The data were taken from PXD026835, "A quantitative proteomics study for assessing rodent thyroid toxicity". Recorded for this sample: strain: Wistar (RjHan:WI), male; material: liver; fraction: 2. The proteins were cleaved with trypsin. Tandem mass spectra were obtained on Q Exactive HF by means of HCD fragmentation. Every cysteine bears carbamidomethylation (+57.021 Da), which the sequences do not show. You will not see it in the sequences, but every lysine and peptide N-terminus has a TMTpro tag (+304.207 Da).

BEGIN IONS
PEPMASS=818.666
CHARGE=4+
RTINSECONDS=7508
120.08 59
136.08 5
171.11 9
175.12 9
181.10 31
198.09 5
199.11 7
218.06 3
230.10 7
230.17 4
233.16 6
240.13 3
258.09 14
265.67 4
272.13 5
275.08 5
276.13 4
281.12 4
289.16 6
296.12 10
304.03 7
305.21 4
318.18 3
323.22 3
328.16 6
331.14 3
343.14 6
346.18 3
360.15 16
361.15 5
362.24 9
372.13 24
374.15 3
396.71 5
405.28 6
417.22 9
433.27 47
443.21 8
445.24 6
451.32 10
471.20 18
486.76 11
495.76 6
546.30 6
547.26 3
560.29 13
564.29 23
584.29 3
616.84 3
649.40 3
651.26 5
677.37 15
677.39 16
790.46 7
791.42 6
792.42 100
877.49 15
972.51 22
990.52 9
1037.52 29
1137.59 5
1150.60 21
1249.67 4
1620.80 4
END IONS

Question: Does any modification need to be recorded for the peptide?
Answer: The answer is no.

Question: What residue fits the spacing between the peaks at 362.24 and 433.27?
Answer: Between the peaks lies a gap of 71.03, matching alanine (A), for which the residue mass is 71.04.

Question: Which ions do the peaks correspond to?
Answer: 120.08 = F immonium, 171.11 = internal-LG, 175.12 = y1, 181.10 = internal-PT-H2O, 199.11 = internal-PT, 218.06 = internal-GC, 230.10 = internal-PC-CO, 258.09 = internal-PC, 272.13 = y2-NH3, 275.08 = internal-CN, 276.13 = internal-FQ, 289.16 = y2, 305.21 = intact tag, 328.16 = internal-PTF-H2O, 331.14 = internal-LGC, 343.14 = internal-ICS-H2O, 346.18 = internal-PTF, 360.15 = internal-PFD, 361.15 = internal-ICS, 362.24 = b1, 372.13 = internal-PCN, 374.15 = internal-CNV, 405.28 = a2, 417.22 = y3, 433.27 = b2, 471.20 = internal-PCNV, 547.26 = y4-NH3, 564.29 = y4, 584.29 = internal-PCNVI, 649.40 = a4, 677.37 = y5, 677.39 = b4, 790.46 = y6, 792.42 = b5, 877.49 = y7, 972.51 = b7-H2O, 990.52 = b7, 1037.52 = y8, 1137.59 = b8, 1150.60 = y9, 1249.67 = y10, 1620.80 = y13

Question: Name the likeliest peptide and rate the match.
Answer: GAPFDPTFILGCAPCNVICSIIFQNR, almost certain